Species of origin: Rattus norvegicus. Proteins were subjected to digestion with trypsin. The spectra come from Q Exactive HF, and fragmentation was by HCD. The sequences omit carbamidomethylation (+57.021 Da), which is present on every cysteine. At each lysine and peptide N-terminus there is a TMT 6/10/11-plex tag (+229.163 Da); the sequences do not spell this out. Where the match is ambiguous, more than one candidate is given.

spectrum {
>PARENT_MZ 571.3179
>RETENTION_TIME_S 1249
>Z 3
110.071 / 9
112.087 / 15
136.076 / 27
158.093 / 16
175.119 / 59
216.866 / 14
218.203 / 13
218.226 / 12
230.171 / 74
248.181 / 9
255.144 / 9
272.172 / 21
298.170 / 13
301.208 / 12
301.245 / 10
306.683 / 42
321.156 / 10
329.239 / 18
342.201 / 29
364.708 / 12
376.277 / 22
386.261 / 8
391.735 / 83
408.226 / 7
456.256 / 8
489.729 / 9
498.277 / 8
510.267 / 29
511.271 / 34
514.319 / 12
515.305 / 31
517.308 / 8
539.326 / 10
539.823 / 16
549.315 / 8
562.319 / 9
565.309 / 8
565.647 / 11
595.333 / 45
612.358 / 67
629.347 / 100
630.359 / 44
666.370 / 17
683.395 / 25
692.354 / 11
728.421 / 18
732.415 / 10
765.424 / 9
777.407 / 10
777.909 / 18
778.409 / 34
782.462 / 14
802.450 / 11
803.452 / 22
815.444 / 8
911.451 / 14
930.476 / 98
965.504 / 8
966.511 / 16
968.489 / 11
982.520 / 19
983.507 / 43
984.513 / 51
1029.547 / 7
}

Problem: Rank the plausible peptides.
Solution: VGENVSDVAPSRPR, almost certain

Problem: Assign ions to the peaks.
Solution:
112.087 → immonium R-17
158.093 → y1-17
175.119 → y1
230.171 → tag ion
255.144 → y2-17
272.172 → y2
298.170 → y5-17(2+)
301.245 → a1
306.683 → y5(2+)
329.239 → b1
342.201 → y6(2+)
386.261 → b2
391.735 → y7(2+)
498.277 → y4-17
515.305 → b3
565.309 → parent-18(3+)
565.647 → parent-18(3+) isotope
595.333 → y5-17
612.358 → y5
629.347 → b4
666.370 → y6-17
683.395 → y6
692.354 → y13(2+)
728.421 → b5
782.462 → y7
815.444 → b6
930.476 → b7
966.511 → y9-18
1029.547 → b8